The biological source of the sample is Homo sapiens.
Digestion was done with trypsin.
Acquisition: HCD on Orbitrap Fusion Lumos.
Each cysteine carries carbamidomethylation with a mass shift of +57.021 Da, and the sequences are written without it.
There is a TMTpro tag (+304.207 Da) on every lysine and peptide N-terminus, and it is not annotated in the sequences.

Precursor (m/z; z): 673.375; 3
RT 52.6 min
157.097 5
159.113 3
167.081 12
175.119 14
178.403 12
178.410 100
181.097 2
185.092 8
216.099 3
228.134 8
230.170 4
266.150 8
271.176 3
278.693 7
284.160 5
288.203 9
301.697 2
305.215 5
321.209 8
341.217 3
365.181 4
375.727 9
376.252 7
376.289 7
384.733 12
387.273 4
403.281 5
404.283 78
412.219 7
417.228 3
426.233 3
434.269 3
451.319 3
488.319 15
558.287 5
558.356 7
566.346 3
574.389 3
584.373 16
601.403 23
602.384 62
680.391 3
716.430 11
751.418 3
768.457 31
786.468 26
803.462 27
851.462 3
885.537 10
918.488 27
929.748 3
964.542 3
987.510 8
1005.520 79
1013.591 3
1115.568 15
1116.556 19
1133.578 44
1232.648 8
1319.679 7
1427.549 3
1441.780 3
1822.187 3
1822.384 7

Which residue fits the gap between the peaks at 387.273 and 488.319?
A gap of 101.046 fits threonine (T), residue mass 101.048.

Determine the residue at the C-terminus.
Arginine [R].

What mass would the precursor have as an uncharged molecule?
It comes to 2017.103 Da, via (m/z − 1.00728) × 3.

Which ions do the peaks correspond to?
m/z 157.097: internal-PS-28
m/z 167.081: internal-PS-18
m/z 175.119: y1
m/z 185.092: internal-PS
m/z 216.099: internal-QS
m/z 228.134: internal-VQ
m/z 266.150: internal-PSV-18
m/z 271.176: y2-17
m/z 284.160: internal-PSV
m/z 288.203: y2
m/z 305.215: intact tag
m/z 376.289: a1
m/z 387.273: y3
m/z 404.283: b1
m/z 412.219: internal-PSVQ
m/z 488.319: y4
m/z 558.287: y10-18^2
m/z 574.389: a3
m/z 584.373: b3-18
m/z 601.403: y5
m/z 602.384: b3
m/z 716.430: y6
m/z 768.457: b5-18
m/z 786.468: b5
m/z 803.462: y7
m/z 885.537: b6
m/z 918.488: y8
m/z 987.510: y9-18
m/z 1005.520: y9
m/z 1013.591: b7
m/z 1115.568: y10-18
m/z 1116.556: y10-17
m/z 1133.578: y10
m/z 1232.648: y11
m/z 1319.679: y12

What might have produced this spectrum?
VPTPSVQSDSDITVLR
Conf.: confident
Next best: none

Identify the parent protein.
N-acetylaspartylglutamate synthase A (RIMKLA, Q8IXN7), residues 74 to 89.

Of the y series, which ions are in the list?
y1, y2, y3, y4, y5, y6, y7, y8, y9, y10, y11 and y12.

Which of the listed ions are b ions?
b1, b3, b5, b6 and b7.